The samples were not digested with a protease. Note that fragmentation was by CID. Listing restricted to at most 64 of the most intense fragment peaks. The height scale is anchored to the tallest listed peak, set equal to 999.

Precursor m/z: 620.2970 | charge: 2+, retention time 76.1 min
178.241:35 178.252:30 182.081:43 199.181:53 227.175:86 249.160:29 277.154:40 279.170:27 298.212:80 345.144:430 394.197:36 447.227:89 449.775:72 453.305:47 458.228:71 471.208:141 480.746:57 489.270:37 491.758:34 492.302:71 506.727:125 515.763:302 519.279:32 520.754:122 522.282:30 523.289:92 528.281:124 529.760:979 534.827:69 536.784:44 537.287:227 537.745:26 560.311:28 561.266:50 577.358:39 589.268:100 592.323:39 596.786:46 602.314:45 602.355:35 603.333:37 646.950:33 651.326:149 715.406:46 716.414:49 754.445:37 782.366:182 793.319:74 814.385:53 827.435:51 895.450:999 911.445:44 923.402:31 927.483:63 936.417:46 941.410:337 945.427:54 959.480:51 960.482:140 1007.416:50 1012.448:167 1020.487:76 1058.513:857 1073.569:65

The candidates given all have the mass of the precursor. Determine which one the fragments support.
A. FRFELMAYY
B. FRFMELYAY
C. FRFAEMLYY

C, which is FRFAEMLYY. For the b and y ions, the match counts are 6 for A, 4 for B and 11 for C.

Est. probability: 0.99
What each peak is: 182.081 y1 | 345.144 y2 | 458.228 y3 | 589.268 y4 | 936.417 y7 | 522.282 b4 | 651.326 b5 | 782.366 b6 | 895.450 b7 | 1058.513 b8 | 529.760 b8 2+ | 520.754 b8-H2O 2+ | 249.160 internal-LY-CO | 277.154 internal-LY